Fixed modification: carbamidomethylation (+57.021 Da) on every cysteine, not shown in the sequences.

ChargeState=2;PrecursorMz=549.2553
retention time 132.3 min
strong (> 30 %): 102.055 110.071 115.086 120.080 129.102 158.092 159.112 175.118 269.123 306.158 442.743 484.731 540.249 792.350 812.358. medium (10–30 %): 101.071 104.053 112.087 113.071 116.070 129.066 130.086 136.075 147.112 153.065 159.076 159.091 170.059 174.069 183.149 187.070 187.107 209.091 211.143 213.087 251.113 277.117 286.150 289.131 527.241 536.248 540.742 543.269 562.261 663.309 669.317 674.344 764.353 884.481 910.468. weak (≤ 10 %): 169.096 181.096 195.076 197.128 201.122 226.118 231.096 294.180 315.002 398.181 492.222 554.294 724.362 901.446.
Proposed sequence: ERFETEMR
Conf.: 0.99
Competing matches: none close
Molecular formula: C45H72N14O16S | Calculated monoisotopic mass: 1096.4971 Da | Error: -1.0 ppm | Cleavages seen: 6 of 7 | Observed mass: 1096.496 Da | Residues whose order the peaks leave open: F3-E4
Annotation: y1 +R = 175.118, y2 +M = 306.158, y4 +TE = 536.248, y6 +FE = 812.358, y7++ +R = 484.731, b2 +ER = 286.150, b4 +FE = 562.261, b5 +T = 663.309, b6 +E = 792.350, y1-NH3 = 158.092, y2-NH3 = 289.131, b2-NH3 = 269.123, a1 = 102.055, a6 = 764.353, p-H2O++ = 540.249, p-NH3++ = 540.742, int. ET-H2O = 213.087, int. ET = 231.096, int. FE = 277.117, M immonium = 104.053, R-NH3 immonium = 112.087, F immonium = 120.080

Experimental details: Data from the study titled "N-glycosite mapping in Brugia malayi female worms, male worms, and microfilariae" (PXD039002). Taxon: Brugia malayi. Sample conditions: material: whole worms; time: adult male; treatment: PNGase F deglycosylation in 18O water; extract: total tryptic peptides (no enrichment). The digestion used trypsin. The measurements were made on Q Exactive.